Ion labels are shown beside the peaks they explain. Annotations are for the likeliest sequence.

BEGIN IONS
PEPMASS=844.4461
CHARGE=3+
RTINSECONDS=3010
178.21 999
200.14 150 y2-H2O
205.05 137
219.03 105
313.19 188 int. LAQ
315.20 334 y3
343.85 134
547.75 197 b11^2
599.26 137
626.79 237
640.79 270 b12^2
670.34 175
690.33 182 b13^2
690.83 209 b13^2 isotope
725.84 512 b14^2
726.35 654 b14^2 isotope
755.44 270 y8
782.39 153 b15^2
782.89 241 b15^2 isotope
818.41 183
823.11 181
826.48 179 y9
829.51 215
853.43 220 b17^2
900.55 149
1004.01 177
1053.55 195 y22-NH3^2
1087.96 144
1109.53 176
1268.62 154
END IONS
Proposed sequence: ALSHFGEHSAGWVALAAAGALAQPAK, probable
Elemental formula: C115H175N33O32; Calculated monoisotopic mass: 2530.3081 Da; Error: +3.3 ppm; Matched intensity: 54%; Protein match: Decaprenylphosphoryl-5-phosphoribose phosphatase (MSMEG_6402, A0R627); Measured neutral mass: 2530.316 Da

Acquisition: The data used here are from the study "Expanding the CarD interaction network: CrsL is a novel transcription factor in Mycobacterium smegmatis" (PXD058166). Origin (species): Mycolicibacterium smegmatis. Experimental condition: material: cells; genotype: ApeB-FLAG; treatment: anhydrotetracycline induction; dose: 10 ng/mL anhydrotetracycline; time: stationary phase (24 h); medium: Middlebrook 7H9 with 0.2% glycerol and 0.05% Tween 80; extract: anti-FLAG immunoprecipitation eluate. The peptides result from digestion with trypsin. Spectra from Orbitrap Fusion Lumos, fragmentation method HCD.